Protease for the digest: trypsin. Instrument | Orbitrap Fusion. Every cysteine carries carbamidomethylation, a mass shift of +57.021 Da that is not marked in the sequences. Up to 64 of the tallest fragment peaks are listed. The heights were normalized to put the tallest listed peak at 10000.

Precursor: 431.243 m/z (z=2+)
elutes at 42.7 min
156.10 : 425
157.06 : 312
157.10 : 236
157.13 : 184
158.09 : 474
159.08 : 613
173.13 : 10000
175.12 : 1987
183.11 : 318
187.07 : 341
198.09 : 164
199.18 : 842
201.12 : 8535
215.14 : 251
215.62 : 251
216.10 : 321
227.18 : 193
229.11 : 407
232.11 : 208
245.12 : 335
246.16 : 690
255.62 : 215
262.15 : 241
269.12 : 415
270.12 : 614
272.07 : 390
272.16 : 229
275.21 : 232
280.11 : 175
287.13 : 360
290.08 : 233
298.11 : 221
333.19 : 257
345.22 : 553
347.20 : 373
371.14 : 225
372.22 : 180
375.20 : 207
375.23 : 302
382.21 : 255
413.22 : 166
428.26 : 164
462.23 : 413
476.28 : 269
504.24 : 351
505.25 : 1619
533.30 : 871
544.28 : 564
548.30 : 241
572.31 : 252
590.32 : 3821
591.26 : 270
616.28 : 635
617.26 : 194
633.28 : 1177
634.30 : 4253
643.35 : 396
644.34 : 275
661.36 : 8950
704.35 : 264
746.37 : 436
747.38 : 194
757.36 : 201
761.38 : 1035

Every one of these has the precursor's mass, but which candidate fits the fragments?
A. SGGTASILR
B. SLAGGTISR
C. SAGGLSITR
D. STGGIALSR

B, sequence SLAGGTISR. Matched b and y ions: 1 for A, 9 for B, 4 for C and 3 for D.

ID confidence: 0.99
Peak assignments: y1-NH3 158.09, int(GT) 159.08, a2 173.13, y1 175.12, b2-H2O 183.11, int(GGT-H2O) 198.09, b2 201.12, int(TI) 215.14, int(GGT) 216.10, y2-NH3 245.12, y2 262.15, b3 272.16, int(AGGT) 287.13, y3 375.23, y4 476.28, y5 533.30, y6-H2O 572.31, y6 590.32, y7-H2O 643.35, y7 661.36
Further peaks fit a co-eluting peptide: DIECVAR [z=2] - y2 246.16, y3 345.22, y4 505.25, b5 617.26, y5 634.30, y6 747.38